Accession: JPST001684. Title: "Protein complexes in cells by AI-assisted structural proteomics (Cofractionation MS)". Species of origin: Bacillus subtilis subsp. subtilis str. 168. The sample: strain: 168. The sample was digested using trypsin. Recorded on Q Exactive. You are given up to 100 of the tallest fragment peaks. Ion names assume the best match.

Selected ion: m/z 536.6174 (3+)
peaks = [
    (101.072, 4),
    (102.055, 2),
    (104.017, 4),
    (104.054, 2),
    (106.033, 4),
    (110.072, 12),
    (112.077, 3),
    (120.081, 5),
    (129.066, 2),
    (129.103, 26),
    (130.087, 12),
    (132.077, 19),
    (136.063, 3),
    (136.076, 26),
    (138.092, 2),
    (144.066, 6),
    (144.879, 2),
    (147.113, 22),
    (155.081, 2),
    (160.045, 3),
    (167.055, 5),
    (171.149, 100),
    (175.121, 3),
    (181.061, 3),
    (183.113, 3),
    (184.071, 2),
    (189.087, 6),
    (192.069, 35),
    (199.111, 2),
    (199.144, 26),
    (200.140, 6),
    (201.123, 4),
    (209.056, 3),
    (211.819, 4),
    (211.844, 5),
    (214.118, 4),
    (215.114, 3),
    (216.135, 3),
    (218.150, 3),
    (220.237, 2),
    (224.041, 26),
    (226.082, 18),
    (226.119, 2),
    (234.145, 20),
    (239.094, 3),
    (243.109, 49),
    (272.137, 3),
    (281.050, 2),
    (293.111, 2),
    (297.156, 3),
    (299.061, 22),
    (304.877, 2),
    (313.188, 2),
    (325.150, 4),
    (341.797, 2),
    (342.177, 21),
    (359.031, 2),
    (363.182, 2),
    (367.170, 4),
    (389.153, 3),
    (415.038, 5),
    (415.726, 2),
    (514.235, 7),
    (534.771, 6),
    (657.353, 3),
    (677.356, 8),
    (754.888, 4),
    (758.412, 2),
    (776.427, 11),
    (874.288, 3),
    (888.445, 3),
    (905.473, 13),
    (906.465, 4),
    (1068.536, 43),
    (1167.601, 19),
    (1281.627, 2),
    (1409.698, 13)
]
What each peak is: 147.113 y1 | 234.145 y2 | 677.356 y6 | 776.427 y7 | 905.473 y8 | 1068.536 y9 | 534.771 y9²⁺ | 1167.601 y10 | 1409.698 y12 | 754.888 y13²⁺ | 199.144 b2 | 313.188 b3 | 129.103 y1-H2O | 130.087 y1-NH3 | 216.135 y2-H2O | 758.412 y7-H2O | 888.445 y8-NH3 | 171.149 a2 | 214.118 internal VN | 215.114 internal NQ-CO | 243.109 internal NQ | 293.111 internal YE | 342.177 internal VNQ | 101.072 imm(Q) | 102.055 imm(E) | 136.076 imm(Y)
Proposed peptide: VVNQVYEVSRAESK - almost certain
Formula: C69H114N20O24; Mass error: -0.7 ppm; Share of listed intensity explained: 62%; Bonds covered: 10 of 13; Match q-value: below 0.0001; Protein: Putative ATP-binding protein YdiF (ydiF, O05519)